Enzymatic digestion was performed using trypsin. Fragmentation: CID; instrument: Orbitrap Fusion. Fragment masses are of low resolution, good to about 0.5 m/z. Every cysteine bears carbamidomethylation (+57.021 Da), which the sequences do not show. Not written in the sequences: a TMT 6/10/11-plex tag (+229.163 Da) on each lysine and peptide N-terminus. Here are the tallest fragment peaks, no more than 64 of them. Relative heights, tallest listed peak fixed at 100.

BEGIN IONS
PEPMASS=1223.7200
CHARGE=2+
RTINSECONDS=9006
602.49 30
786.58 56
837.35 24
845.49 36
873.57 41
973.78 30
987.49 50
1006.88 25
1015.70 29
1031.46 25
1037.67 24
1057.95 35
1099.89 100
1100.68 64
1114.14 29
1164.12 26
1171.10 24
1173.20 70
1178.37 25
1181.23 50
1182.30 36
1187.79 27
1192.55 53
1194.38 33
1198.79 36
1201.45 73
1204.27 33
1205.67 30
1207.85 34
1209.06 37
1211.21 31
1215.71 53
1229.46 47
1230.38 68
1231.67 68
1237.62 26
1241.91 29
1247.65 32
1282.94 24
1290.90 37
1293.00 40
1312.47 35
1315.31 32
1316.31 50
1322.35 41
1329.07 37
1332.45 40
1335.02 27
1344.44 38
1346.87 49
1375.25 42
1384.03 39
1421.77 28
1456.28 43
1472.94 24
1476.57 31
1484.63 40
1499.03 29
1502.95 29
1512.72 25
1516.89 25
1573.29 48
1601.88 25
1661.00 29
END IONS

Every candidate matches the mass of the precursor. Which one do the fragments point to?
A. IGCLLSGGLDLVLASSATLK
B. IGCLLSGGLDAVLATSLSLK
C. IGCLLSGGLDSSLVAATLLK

Chosen: C (IGCLLSGGLDSSLVAATLLK). Matched b and y ion counts: 10 for A, 10 for B and 14 for C.

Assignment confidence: 99%
Fragment annotation: 602.49: y3, 786.58: b5, 845.49: y6, 873.57: b6, 987.49: b8, 1215.71: b10, 1346.87: y11, 1499.03: y13-H2O, 1502.95: b13, 1516.89: y13, 1601.88: b14, 1661.00: y15